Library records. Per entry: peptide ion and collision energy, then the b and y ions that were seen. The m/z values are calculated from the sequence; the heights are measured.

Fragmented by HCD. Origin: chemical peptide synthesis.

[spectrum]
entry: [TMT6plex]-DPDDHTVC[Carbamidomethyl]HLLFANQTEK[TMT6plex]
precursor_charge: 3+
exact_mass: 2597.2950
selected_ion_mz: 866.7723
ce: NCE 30
Peak m/z | Rel. Int. | Ion
345.197 | 1.00 | b1
376.276 | 0.92 | y1
455.709 | 0.20 | b6^2
505.318 | 0.28 | y2
557.277 | 0.21 | b3
585.258 | 0.46 | b8^2
606.366 | 0.31 | y3
653.788 | 0.97 | b9^2
672.304 | 0.37 | b4
710.330 | 0.74 | b10^2
734.425 | 0.17 | y4
766.872 | 0.69 | b11^2
840.406 | 0.27 | b12^2
848.468 | 0.55 | y5
919.505 | 0.47 | y6
1066.573 | 0.58 | y7
1179.657 | 0.39 | y8

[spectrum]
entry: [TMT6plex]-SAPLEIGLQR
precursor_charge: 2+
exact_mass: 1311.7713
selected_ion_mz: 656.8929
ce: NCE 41
Peak m/z | Rel. Int. | Ion
175.119 | 0.70 | y1
303.178 | 0.10 | y2
317.202 | 0.74 | b1
388.239 | 0.74 | b2
416.262 | 0.05 | y3
473.283 | 0.15 | y4
485.292 | 0.08 | b3
586.367 | 0.53 | y5
598.376 | 0.37 | b4
715.410 | 0.11 | y6
727.419 | 1.00 | b5
828.494 | 0.08 | y7
840.503 | 0.15 | b6
897.524 | 0.40 | b7
925.547 | 0.48 | y8
996.584 | 0.18 | y9
1010.608 | 0.06 | b8

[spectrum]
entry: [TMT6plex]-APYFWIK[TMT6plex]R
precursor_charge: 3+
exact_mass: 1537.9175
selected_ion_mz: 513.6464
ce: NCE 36
Peak m/z | Rel. Int. | Ion
175.119 | 0.43 | y1
266.692 | 0.03 | y2^2
301.207 | 0.51 | b1
323.234 | 0.03 | y3^2
398.260 | 0.04 | b2
416.274 | 0.04 | y4^2
489.808 | 0.05 | y5^2
532.377 | 0.03 | y2
561.323 | 0.45 | b3
571.340 | 0.02 | y6^2
619.866 | 1.00 | y7^2
645.461 | 0.04 | y3
682.910 | 0.29 | b7^2
708.392 | 0.52 | b4
831.540 | 0.06 | y4
894.471 | 0.17 | b5
978.609 | 0.05 | y5
1007.555 | 0.05 | b6
1141.672 | 0.03 | y6
1238.725 | 0.04 | y7